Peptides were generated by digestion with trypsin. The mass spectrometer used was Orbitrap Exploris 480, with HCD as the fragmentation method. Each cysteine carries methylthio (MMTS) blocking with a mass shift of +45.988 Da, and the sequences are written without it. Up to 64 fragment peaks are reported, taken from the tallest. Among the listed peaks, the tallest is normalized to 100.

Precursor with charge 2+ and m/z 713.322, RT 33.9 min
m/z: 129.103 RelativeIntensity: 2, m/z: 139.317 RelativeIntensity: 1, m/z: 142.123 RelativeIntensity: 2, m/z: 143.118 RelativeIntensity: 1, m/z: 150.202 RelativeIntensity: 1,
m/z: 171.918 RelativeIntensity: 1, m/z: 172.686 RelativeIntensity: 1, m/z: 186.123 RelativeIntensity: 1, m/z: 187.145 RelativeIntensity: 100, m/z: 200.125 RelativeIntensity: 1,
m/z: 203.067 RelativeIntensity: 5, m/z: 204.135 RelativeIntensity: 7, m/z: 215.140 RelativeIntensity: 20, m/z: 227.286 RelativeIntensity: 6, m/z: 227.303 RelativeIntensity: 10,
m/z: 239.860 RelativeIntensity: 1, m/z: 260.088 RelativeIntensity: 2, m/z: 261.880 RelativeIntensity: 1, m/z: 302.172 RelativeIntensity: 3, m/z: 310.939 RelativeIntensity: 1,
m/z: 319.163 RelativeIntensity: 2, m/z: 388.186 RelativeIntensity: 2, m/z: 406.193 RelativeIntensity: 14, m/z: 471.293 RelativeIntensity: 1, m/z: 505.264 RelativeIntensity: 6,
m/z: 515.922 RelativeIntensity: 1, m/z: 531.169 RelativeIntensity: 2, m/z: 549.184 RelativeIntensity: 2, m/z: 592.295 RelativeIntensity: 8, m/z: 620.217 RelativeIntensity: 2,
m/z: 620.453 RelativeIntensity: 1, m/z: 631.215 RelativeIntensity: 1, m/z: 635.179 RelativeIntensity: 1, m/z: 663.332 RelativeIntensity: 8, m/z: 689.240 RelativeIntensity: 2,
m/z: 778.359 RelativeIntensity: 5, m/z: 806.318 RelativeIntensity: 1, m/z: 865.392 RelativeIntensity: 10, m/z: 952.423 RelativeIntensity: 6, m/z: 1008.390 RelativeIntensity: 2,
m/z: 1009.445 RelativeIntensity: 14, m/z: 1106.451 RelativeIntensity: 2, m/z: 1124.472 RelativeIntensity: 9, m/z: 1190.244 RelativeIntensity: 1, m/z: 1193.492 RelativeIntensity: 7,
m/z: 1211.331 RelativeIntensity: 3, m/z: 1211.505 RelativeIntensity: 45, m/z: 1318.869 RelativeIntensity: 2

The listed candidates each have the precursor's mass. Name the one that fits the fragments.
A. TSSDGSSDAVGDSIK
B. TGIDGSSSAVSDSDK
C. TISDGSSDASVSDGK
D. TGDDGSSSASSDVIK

TISDGSSDASVSDGK, option C.

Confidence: confident, 99%
Peak identities: 204.135 y2 | 319.163 y3 | 406.193 y4 | 505.264 y5 | 592.295 y6 | 663.332 y7 | 778.359 y8 | 865.392 y9 | 952.423 y10 | 1009.445 y11 | 1124.472 y12 | 1211.505 y13 | 215.140 b2 | 302.172 b3 | 129.103 y1-18 | 186.123 y2-18 | 388.186 y4-18 | 1193.492 y13-18 | 187.145 a2 | 203.067 internal-SD | 260.088 internal-SDG